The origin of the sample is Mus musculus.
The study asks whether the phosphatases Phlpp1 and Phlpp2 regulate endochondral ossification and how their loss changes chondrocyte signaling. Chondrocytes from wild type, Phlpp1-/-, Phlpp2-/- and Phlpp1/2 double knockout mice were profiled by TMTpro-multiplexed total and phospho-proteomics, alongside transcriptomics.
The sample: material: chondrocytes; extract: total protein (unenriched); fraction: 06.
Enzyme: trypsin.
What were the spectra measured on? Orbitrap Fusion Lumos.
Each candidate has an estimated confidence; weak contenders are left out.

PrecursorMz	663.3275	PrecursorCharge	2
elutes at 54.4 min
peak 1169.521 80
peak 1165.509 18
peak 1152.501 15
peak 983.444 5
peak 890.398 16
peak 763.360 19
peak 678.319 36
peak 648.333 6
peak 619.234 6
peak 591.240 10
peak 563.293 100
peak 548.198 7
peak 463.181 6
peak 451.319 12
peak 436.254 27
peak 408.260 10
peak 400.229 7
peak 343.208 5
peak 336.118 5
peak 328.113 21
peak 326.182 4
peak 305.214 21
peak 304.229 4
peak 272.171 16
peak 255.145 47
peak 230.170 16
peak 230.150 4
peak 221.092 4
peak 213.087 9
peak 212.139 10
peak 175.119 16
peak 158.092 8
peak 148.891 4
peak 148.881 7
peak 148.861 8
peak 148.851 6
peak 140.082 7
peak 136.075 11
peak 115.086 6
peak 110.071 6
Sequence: [+304.2071]-MPDDYGAPR, 99%
Modifications: a TMTpro tag on the N-terminus
Elemental formula: C51[13C]7H89N13[15N]2O18S
Theoretical neutral mass: 1324.6406 Da
Backbone bonds with an ion: 7 of 8
Organism: Mus musculus
Neutral mass: 1324.640 Da
Assigned peaks:
* 136.075 = Imm-Y
* 158.092 = y1-NH3
* 175.119 = y1
* 213.087 = internal-PD
* 221.092 = internal-YG
* 255.145 = y2-NH3
* 272.171 = y2
* 305.214 = intact tag
* 326.182 = y3-NH3
* 328.113 = internal-PDD
* 336.118 = internal-DYG
* 343.208 = y3
* 400.229 = y4
* 408.260 = a1
* 436.254 = b1
* 548.198 = internal-PDDYG
* 563.293 = y5
* 619.234 = internal-PDDYGA
* 648.333 = b3
* 678.319 = y6
* 763.360 = b4
* 890.398 = y8
* 983.444 = b6